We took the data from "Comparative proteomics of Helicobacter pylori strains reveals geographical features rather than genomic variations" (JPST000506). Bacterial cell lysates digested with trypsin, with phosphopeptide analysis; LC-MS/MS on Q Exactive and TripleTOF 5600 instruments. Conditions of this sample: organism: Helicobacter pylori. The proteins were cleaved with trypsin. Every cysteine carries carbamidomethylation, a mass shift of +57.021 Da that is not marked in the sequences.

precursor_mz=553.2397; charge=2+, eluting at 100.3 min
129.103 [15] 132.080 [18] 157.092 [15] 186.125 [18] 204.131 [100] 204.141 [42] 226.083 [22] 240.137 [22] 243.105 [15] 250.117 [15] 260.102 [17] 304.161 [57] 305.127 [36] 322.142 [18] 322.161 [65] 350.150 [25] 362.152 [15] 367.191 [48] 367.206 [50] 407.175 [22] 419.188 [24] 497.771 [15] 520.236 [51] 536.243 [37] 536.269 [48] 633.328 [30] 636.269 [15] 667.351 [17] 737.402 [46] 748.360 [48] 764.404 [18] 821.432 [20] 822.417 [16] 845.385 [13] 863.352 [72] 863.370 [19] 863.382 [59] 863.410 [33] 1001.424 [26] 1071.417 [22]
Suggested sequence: NQDDLTDER [high, 99%]
Mods: none; Molecular formula: C42H68N14O21; Mass error: -3.2 ppm; Cleavages seen: 6 of 8; Protein: Flavodoxin (fldA, O25776); Position in protein: 143-151; Species: Helicobacter pylori; Precursor neutral mass: 1104.465 Da
Assigned peaks: 304.161: y(2), 419.188: y(3), 520.236: y(4), 633.328: y(5), 748.360: y(6), 863.370: y(7), 243.105: b(2), 226.083: b(2)-NH3